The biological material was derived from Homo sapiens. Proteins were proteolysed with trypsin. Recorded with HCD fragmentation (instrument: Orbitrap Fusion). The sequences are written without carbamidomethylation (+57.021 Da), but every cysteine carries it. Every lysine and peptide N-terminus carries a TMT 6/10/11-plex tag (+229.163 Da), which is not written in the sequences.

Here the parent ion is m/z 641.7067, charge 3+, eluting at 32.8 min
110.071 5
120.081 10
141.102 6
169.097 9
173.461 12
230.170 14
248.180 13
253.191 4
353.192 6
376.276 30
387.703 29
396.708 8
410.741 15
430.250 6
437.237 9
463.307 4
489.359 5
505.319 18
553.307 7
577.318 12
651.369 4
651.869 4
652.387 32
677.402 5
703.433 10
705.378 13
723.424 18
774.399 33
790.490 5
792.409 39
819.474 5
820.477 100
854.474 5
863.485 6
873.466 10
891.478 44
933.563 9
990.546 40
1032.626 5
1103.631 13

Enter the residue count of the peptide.
It has 13 residues.

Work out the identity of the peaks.
120.081 is immonium F | 141.102 is internal-PA-CO | 169.097 is internal-PA | 230.170 is whole tag | 376.276 is y1 | 410.741 is y5++ | 430.250 is b2 | 505.319 is y2 | 577.318 is b3 | 652.387 is y3 | 705.378 is b4 | 723.424 is y4 | 774.399 is b5-H2O | 792.409 is b5 | 820.477 is y5 | 863.485 is a6 | 873.466 is b6-H2O | 891.478 is b6 | 933.563 is y6 | 990.546 is b7 | 1032.626 is y7 | 1103.631 is b8

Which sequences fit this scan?
EAFQSVVLPAFEK
Probability: 0.99